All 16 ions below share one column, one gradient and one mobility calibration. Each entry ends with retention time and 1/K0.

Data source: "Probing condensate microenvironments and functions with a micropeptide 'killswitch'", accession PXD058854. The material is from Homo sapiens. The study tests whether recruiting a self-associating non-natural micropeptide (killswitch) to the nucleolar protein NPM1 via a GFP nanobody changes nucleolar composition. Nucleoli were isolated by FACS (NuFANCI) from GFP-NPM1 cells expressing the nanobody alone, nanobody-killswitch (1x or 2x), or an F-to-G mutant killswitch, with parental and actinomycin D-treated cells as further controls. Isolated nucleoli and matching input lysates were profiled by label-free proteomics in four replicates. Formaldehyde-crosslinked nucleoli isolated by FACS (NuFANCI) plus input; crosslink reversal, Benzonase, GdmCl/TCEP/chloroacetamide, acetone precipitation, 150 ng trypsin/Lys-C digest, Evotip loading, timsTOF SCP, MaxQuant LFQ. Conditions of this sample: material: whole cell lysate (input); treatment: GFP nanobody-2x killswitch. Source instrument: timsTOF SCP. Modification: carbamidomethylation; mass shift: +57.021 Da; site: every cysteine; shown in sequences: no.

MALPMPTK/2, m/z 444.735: 31.4 min, 1/K0 0.768
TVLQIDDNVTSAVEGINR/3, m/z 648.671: 43.8 min, 1/K0 0.912
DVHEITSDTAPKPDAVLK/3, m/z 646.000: 28.1 min, 1/K0 0.962
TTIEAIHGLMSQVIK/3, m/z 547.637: 47.0 min, 1/K0 0.822
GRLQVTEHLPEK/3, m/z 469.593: 19.9 min, 1/K0 0.787
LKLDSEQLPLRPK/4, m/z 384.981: 30.6 min, 1/K0 0.743
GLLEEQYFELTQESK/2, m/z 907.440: 45.2 min, 1/K0 1.114
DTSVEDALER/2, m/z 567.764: 25.6 min, 1/K0 0.870
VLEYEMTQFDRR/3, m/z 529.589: 32.0 min, 1/K0 0.786
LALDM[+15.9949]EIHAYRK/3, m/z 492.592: 30.9 min, 1/K0 0.779
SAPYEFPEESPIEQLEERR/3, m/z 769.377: 43.2 min, 1/K0 0.932
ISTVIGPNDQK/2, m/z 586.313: 21.2 min, 1/K0 0.906
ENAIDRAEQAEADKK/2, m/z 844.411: 16.8 min, 1/K0 1.047
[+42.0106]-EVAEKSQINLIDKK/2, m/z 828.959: 44.4 min, 1/K0 1.086
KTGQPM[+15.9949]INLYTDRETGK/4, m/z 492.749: 22.0 min, 1/K0 0.772
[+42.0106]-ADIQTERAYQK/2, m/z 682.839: 19.1 min, 1/K0 0.976